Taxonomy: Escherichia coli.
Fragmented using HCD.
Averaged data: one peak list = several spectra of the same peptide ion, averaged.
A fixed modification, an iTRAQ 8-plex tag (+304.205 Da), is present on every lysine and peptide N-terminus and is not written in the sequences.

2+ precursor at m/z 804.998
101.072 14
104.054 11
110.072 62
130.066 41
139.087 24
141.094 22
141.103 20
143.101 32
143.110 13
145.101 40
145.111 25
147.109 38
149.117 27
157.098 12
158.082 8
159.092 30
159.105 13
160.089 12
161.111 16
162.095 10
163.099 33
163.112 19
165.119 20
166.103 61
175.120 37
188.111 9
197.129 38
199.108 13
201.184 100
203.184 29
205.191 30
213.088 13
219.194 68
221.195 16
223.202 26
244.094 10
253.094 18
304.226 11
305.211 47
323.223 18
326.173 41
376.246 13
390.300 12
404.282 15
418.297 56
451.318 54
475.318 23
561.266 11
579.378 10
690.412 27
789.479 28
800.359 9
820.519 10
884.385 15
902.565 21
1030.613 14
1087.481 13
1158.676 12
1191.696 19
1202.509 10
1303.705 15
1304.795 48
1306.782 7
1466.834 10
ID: LGGGTVLQQK [very high, 99%]
PTMs: only the fixed ones; Molecular formula: C57[13C]14H125N19[15N]2O20; Share of listed intensity explained: 22%; Species: Escherichia coli
Ion assignments: 451.318 (y1), 579.378 (y2), 820.519 (y4), 1191.696 (y9), 418.297 (b1), 475.318 (b2), 690.412 (b5), 789.479 (b6), 902.565 (b7), 1030.613 (b8), 1158.676 (b9), 390.300 (a1), 101.072 (Imm-Q), 305.211 (tag ion)